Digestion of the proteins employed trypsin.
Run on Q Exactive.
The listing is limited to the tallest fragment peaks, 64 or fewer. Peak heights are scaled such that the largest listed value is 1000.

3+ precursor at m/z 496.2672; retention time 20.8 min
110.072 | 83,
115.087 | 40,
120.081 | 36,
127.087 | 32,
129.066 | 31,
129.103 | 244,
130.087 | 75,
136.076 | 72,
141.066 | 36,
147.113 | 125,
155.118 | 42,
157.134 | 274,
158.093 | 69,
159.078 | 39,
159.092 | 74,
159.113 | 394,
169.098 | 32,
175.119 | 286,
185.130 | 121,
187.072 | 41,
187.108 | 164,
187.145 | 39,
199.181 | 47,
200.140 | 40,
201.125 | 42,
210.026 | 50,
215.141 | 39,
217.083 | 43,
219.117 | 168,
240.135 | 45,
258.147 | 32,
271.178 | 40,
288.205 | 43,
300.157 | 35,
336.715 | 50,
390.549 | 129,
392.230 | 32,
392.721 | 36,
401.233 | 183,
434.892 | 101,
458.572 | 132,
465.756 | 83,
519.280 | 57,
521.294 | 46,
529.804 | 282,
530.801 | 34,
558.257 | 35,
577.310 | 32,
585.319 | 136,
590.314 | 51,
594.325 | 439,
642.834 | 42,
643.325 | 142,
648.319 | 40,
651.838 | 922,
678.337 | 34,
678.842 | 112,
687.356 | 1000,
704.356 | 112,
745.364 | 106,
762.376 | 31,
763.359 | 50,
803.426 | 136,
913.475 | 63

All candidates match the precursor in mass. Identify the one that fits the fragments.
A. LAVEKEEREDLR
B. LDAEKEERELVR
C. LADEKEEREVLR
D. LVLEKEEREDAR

Answer: C
b and y ion matches: 5 for A, 8 for B, 11 for C and 2 for D.

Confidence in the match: high, 99%
Peaks accounted for: {"175.119": "y1", "288.205": "y2", "336.715": "y5++", "401.233": "y6++", "465.756": "y7++", "529.804": "y8++", "594.325": "y9++", "651.838": "y10++", "434.892": "y10+++", "687.356": "y11++", "458.572": "y11+++", "185.130": "b2", "300.157": "b3", "158.093": "y1-NH3", "271.178": "y2-NH3", "392.230": "y6-H2O++", "392.721": "y6-NH3++", "913.475": "y7-NH3", "521.294": "y8-NH3++", "585.319": "y9-H2O++", "642.834": "y10-H2O++", "643.325": "y10-NH3++", "678.842": "y11-NH3++", "157.134": "a2", "159.078": "AD-CO internal", "187.072": "AD internal", "240.135": "EK-H2O internal", "258.147": "EK internal"}